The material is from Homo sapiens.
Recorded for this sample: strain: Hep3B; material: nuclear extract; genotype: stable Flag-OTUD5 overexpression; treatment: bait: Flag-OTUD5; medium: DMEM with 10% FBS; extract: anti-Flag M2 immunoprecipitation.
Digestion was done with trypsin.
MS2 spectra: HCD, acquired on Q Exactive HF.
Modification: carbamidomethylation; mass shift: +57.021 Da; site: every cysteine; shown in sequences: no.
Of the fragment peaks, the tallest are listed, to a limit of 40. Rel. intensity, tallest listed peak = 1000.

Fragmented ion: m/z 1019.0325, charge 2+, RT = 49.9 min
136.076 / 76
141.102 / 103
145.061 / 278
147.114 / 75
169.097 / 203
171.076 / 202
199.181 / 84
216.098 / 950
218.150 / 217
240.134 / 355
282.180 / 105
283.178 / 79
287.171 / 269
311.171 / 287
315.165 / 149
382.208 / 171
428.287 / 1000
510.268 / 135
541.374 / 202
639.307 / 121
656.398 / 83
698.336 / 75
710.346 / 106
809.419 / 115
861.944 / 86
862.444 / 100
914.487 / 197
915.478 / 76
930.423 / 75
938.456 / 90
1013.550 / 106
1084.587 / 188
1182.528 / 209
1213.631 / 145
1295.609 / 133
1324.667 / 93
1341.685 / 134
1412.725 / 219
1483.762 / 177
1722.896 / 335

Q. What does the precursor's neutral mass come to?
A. The value is 2036.050 Da, the product of (m/z − 1.00728) and 2.

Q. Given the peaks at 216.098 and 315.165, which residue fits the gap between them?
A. Gap 99.067: valine (V), residue mass 99.068.

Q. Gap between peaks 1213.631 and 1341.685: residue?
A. The step is 128.054; glutamine (Q) has residue mass 128.059 and matches it.

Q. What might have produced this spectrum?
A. SGAVPAAAAQEAVEEDIPIAK (0.99)

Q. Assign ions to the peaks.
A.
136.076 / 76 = none
141.102 / 103 = PA-CO internal
145.061 / 278 = b2
147.114 / 75 = y1
169.097 / 203 = PA internal
171.076 / 202 = none
199.181 / 84 = none
216.098 / 950 = b3
218.150 / 217 = y2
240.134 / 355 = PAA internal
282.180 / 105 = PIA internal
283.178 / 79 = none
287.171 / 269 = a4
311.171 / 287 = PAAA internal
315.165 / 149 = b4
382.208 / 171 = PAAAA internal
428.287 / 1000 = y4
510.268 / 135 = PAAAAQ internal
541.374 / 202 = y5
639.307 / 121 = none
656.398 / 83 = y6
698.336 / 75 = none
710.346 / 106 = none
809.419 / 115 = none
861.944 / 86 = y17^2+
862.444 / 100 = y17^2+ isotope
914.487 / 197 = y8
915.478 / 76 = none
930.423 / 75 = none
938.456 / 90 = none
1013.550 / 106 = y9
1084.587 / 188 = y10
1182.528 / 209 = none
1213.631 / 145 = y11
1295.609 / 133 = none
1324.667 / 93 = y12-NH3
1341.685 / 134 = y12
1412.725 / 219 = y13
1483.762 / 177 = y14
1722.896 / 335 = y17

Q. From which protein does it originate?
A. Large ribosomal subunit protein bL12m (MRPL12, P52815), residues 105 to 125.

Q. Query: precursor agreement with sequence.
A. The error is +3.9 ppm relative to the theoretical m/z of 1019.0286.